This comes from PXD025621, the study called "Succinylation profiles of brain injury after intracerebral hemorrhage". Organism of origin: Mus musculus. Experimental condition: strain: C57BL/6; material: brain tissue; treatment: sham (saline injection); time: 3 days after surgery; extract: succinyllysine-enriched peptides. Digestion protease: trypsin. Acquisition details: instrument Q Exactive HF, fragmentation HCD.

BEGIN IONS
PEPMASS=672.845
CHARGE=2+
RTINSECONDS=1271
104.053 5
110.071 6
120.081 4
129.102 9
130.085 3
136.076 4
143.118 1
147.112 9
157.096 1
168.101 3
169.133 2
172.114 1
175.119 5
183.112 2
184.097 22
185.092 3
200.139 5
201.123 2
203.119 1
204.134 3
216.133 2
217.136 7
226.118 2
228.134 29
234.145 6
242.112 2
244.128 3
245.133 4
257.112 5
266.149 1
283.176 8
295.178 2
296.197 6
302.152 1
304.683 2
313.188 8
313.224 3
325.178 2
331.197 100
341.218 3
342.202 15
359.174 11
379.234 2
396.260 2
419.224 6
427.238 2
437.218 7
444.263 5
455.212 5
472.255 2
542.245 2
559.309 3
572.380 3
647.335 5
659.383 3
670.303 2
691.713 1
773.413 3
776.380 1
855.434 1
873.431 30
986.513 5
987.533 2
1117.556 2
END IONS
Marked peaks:
y1: 147.112
y2: 204.134
y4: 419.224
y5: 647.335
y6: 776.380
y7: 873.431
y7++: 437.218
y8: 986.513
y9: 1117.556
b3: 228.134
b4: 359.174
b5: 472.255
y1-H2O: 129.102
y1-NH3: 130.085
a3: 200.139
a5: 444.263
internal-GIM: 302.152
internal-PEK[Succinyl]: 455.212
internal-PEK[Succinyl]S: 542.245
internal-PEK[Succinyl]SQ: 670.303
M immonium: 104.053
Suggested sequence: GGIMLPEK[Succinyl]SQGK
Est. probability: 0.99
Modified residues: succinylation on K8; Bond coverage: 8 of 11; Precursor neutral mass: 1343.675 Da; Order not shown by the fragments: G1-I3, S9-Q10